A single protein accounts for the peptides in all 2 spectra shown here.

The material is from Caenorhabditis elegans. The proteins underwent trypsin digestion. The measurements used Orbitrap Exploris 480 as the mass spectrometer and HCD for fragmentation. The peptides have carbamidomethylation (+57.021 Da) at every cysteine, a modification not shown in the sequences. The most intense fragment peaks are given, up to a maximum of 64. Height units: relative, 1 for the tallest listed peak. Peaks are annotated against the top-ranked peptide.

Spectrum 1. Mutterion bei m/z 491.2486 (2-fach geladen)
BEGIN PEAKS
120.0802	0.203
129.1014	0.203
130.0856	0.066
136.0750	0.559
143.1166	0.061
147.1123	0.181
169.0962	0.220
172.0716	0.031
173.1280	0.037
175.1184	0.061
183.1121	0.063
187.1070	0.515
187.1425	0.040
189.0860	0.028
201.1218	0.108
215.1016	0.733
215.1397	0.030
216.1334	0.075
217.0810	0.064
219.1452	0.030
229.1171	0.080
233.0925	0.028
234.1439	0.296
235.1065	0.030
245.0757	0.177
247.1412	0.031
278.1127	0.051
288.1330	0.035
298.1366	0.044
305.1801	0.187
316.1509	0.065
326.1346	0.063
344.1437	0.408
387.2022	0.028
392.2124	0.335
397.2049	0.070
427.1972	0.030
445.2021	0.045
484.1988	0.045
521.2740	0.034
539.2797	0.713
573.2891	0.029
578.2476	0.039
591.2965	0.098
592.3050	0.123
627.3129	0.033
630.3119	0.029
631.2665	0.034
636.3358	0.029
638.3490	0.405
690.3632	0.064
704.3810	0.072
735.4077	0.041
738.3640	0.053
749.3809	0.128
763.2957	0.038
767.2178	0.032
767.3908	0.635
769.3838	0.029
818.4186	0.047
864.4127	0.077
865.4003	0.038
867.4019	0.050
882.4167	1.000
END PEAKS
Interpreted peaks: 147.1123 -> y1 | 234.1439 -> y2 | 305.1801 -> y3 | 392.2124 -> y4 | 539.2797 -> y5 | 638.3490 -> y6 | 767.3908 -> y7 | 882.4167 -> y8 | 215.1016 -> b2 | 344.1437 -> b3 | 129.1014 -> y1-H2O | 130.0856 -> y1-NH3 | 216.1334 -> y2-H2O | 521.2740 -> y5-H2O | 749.3809 -> y7-H2O | 864.4127 -> y8-H2O | 326.1346 -> b3-H2O | 187.1070 -> a2 | 316.1509 -> a3 | 201.1218 -> int(EV-CO) | 217.0810 -> int(DE-CO) | 229.1171 -> int(EV) | 235.1065 -> int(FS) | 245.0757 -> int(DE) | 247.1412 -> int(VF) | 120.0802 -> Imm-F
Leading candidate: VDEVFSASK
Estimated confidence: 99%

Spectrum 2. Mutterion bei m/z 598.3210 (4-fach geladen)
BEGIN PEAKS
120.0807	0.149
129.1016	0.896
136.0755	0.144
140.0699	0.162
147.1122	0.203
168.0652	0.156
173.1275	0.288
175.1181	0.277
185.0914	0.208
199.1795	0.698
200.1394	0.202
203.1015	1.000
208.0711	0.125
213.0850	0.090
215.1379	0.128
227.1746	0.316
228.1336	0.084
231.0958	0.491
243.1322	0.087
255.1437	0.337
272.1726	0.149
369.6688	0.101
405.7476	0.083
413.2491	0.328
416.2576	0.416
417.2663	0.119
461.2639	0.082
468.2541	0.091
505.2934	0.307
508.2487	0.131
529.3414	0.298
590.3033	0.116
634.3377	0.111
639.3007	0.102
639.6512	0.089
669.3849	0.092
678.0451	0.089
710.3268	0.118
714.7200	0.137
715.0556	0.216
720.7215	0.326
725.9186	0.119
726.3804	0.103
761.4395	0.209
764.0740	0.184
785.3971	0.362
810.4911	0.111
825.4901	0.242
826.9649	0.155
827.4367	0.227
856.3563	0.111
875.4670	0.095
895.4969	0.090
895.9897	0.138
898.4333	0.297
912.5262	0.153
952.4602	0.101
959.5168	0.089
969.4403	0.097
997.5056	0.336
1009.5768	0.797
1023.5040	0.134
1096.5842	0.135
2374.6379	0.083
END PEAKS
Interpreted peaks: 175.1181 -> y1 | 416.2576 -> y4 | 529.3414 -> y5 | 825.4901 -> y8 | 413.2491 -> y8^2 | 912.5262 -> y9 | 1009.5768 -> y10 | 505.2934 -> y10^2 | 669.3849 -> y13^2 | 725.9186 -> y14^2 | 761.4395 -> y15^2 | 826.9649 -> y16^2 | 895.4969 -> y17^2 | 959.5168 -> y18^2 | 720.7215 -> y20^3 | 231.0958 -> b2 | 369.6688 -> b6^2 | 213.0850 -> b2-H2O | 203.1015 -> a2 | 185.0914 -> int(PS) | 200.1394 -> int(AK) | 215.1379 -> int(EL-CO) | 243.1322 -> int(EL) | 508.2487 -> int(ELQH)
Leading candidate: TEELQHMALEAKPSPQALGALR
Estimated confidence: 90%

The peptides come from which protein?
ANK_REP_REGION domain-containing protein (CELE_T07C4.3, A0A8S4SL88).

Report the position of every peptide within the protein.
VDEVFSASK (378-386), TEELQHMALEAKPSPQALGALR (616-637).

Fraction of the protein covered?
Covered residues: 31/651 (5%).